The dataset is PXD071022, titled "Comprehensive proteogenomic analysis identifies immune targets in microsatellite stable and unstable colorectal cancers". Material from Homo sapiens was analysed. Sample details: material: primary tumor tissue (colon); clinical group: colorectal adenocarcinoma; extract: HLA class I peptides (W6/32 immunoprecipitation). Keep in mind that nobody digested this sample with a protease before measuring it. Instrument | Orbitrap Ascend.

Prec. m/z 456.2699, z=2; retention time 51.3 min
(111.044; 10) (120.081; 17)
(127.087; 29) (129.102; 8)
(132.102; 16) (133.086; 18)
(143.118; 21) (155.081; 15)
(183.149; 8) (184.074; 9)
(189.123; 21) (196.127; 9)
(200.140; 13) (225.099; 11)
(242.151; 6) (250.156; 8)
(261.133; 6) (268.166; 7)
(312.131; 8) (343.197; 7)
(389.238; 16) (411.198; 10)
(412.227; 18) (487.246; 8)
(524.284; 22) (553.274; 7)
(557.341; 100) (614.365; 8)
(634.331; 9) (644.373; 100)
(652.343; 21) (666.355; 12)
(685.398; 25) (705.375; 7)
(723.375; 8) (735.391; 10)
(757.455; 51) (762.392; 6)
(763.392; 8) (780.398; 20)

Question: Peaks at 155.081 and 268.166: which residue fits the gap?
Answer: They sit 113.085 apart, and that matches leucine or isoleucine (L/I) (residue mass 113.084).

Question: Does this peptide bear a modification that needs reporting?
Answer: No modifications to list.

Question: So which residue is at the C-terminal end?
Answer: L/I (leucine or isoleucine).

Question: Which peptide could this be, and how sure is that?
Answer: {"GPLSPARTL": "secure"}

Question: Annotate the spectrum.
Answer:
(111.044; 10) [none] (120.081; 17) [none]
(127.087; 29) [a2] (129.102; 8) [none]
(132.102; 16) [y1] (133.086; 18) [none]
(143.118; 21) [none] (155.081; 15) [b2]
(183.149; 8) [none] (184.074; 9) [none]
(189.123; 21) [none] (196.127; 9) [none]
(200.140; 13) [none] (225.099; 11) [none]
(242.151; 6) [none] (250.156; 8) [b3-H2O]
(261.133; 6) [none] (268.166; 7) [b3]
(312.131; 8) [none] (343.197; 7) [none]
(389.238; 16) [none] (411.198; 10) [none]
(412.227; 18) [internal SPAR] (487.246; 8) [none]
(524.284; 22) [none] (553.274; 7) [none]
(557.341; 100) [y5] (614.365; 8) [none]
(634.331; 9) [none] (644.373; 100) [y6]
(652.343; 21) [none] (666.355; 12) [none]
(685.398; 25) [none] (705.375; 7) [none]
(723.375; 8) [none] (735.391; 10) [none]
(757.455; 51) [y7] (762.392; 6) [none]
(763.392; 8) [none] (780.398; 20) [none]

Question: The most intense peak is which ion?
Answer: For m/z 644.373, the assignment is y6: the last 6 residues (SPARTL), charge 1+.

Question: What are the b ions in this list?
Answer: b2 and b3.

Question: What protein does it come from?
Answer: Galactose-3-O-sulfotransferase 4 (GAL3ST4, Q96RP7), residues 2 to 10.